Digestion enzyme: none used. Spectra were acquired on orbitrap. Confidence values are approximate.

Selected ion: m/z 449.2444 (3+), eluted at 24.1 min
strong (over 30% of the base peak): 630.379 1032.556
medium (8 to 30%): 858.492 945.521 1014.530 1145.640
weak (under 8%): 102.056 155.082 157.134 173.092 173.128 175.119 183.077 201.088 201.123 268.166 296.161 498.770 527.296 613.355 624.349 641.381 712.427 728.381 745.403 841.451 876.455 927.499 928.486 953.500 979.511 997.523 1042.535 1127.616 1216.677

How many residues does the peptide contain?
12 residues.

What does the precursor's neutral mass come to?
Subtract 1.00728 from the m/z and multiply the result by 3: 1344.711 Da.

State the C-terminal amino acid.
Residue: arginine (R).

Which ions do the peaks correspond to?
- 175.119: y1 +R
- 630.379: y5
- 745.403: y6 +D
- 858.492: y7 +L
- 945.521: y8 +S
- 1032.556: y9 +S
- 1145.640: y10 +I
- 1216.677: y11 +A
- 201.088: b2 +EA
- 613.355: y5-NH3
- 728.381: y6-NH3
- 183.077: b2-H2O
- 296.161: b3-H2O
- 102.056: a1
- 173.092: a2
- 173.128: int. IS-CO
- 201.123: int. IS

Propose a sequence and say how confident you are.
EAISSLDGKNRR
Confidence: 99%

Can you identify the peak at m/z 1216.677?
m/z: 1216.677 | Ion: y11 | Description: the last 11 residues (AISSLDGKNRR), charge 1+

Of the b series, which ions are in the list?
b2.